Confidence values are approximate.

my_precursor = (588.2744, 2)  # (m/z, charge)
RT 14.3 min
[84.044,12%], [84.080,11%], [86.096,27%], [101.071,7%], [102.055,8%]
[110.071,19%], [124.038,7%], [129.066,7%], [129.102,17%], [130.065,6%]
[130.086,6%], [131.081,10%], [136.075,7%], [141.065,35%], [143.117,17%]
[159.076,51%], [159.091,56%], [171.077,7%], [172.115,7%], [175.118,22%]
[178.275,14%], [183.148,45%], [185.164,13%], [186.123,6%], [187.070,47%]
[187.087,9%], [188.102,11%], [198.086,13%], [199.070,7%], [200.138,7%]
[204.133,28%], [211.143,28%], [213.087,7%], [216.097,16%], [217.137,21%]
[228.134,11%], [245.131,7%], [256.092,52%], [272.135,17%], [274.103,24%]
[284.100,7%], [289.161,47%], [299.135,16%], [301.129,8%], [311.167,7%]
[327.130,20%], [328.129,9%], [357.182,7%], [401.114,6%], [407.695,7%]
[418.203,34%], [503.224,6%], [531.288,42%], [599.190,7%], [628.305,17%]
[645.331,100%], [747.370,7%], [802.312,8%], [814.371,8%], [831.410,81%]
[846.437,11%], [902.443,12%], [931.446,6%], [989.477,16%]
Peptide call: GESAWNLENR
ID confidence: firm, 99%
Modified residues: none; Precursor mass error: -2.1 ppm; Matched intensity: 59%; Bonds covered: 8 of 9; Protein: Phosphoglycerate mutase 1 (PGAM1, P18669); Organism: Homo sapiens; Specificity: one end was not made by the enzyme
Peak identities:
* 84.04 = E-H2O immonium
* 86.10 = L/I immonium
* 102.06 = E immonium
* 159.08 = a2
* 159.09 = W immonium
* 175.12 = y1
* 187.07 = b2
* 200.14 = internal NL-CO
* 228.13 = internal NL
* 256.09 = b3-H2O
* 272.14 = y2-NH3
* 274.10 = b3
* 289.16 = y2
* 301.13 = internal WN
* 327.13 = b4-H2O
* 407.70 = y6-NH3++
* 418.20 = y3
* 531.29 = y4
* 628.31 = y5-NH3
* 645.33 = y5
* 831.41 = y6
* 902.44 = y7
* 989.48 = y8

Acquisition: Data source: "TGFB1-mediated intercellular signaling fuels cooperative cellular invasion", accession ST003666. Source organism: Homo sapiens. Recorded for this sample: material: conditioned medium; strain: leader subpopulation. The proteins had been digested by trypsin. Fragmentation: HCD; instrument: Thermo Orbitrap Fusion Lumos Tribrid.